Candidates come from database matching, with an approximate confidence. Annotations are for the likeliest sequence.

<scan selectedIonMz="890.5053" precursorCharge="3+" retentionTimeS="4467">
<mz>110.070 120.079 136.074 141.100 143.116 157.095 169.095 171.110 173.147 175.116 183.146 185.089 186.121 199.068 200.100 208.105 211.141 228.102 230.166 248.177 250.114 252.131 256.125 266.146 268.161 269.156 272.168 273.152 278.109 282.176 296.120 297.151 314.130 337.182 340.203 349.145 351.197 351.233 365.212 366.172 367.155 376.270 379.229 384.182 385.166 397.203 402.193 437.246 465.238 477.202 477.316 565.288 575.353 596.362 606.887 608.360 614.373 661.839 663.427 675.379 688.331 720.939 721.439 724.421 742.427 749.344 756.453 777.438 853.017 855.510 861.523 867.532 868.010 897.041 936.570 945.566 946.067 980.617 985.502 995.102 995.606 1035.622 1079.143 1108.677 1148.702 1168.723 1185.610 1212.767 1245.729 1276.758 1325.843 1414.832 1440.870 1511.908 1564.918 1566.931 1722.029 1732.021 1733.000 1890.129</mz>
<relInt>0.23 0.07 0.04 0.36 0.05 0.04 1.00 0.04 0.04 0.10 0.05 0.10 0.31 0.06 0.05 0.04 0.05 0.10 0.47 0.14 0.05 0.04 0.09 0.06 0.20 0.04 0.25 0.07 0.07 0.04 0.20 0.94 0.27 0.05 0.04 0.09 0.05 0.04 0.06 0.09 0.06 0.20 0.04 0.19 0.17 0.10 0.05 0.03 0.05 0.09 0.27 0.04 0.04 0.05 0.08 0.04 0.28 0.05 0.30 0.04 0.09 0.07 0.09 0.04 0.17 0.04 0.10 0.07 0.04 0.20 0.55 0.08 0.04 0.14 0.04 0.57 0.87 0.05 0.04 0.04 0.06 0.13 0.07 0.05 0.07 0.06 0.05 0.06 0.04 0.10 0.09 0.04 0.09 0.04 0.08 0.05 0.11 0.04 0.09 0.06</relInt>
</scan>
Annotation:
m/z 376.270: y1
m/z 477.316: y2
m/z 614.373: y3
m/z 742.427: y4
m/z 855.510: y5
m/z 1212.767: y6
m/z 606.887: y6^2
m/z 1325.843: y7
m/z 663.427: y7^2
m/z 1440.870: y8
m/z 720.939: y8^2
m/z 1511.908: y9
m/z 756.453: y9^2
m/z 1722.029: y11
m/z 861.523: y11^2
m/z 897.041: y12^2
m/z 1890.129: y13
m/z 945.566: y13^2
m/z 995.102: y14^2
m/z 1079.143: y16^2
m/z 314.130: b3
m/z 385.166: b4
m/z 596.362: y3-18
m/z 724.421: y4-18
m/z 853.017: y11-17^2
m/z 936.570: y13-18^2
m/z 199.068: b2-18
m/z 296.120: b3-18
m/z 367.155: b4-18
m/z 256.125: int. SPA
m/z 266.146: int. PAP
m/z 268.161: int. PAV
m/z 282.176: int. APL
m/z 297.151: int. PAQ
m/z 365.212: int. PAVP
m/z 379.229: int. PAPL
m/z 384.182: int. SPAQ
m/z 397.203: int. PLAD
m/z 465.238: int. PAQPA
m/z 565.288: int. PAPLAD
m/z 867.532: int. PLADLK[+229.1629]
m/z 110.070: H immonium
m/z 230.166: tag ion
m/z 721.439: y8^2 iso1
m/z 946.067: y13^2 iso1
m/z 995.606: y14^2 iso1
ID: [+42.0106]-SSPAQPAVPAPLADLK[+229.1629]IQHTK[+229.1629]
ID confidence: 0.99
Other contenders: n/a
Modifications: acetylation on the N-terminus, a TMT 6/10/11-plex tag on K16 and a TMT 6/10/11-plex tag on K21; Molecular formula: C115[13C]8H203N29[15N]2O34; Calculated monoisotopic mass: 2668.5318 Da; Precursor error: -14.1 ppm; Matched intensity: 62%; Cleavages seen: 16 of 20; Protein: Aldehyde dehydrogenase 1A1 (Aldh1a1, P24549); Protein's organism: Mus musculus; Order not fixed by the main ion series: S1-P3, P6-A7, P11-L12

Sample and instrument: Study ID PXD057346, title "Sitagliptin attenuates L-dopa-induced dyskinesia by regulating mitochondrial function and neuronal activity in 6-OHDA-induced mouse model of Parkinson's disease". The sample originates from Mus musculus. The sample: run type: fraction series; material: striatum; mixed conditions: vehicle + L-dopa and sitagliptin + L-dopa; fraction: fraction 11. Proteins were digested with trypsin. MS instrument: Orbitrap Exploris 240 | fragmentation: HCD.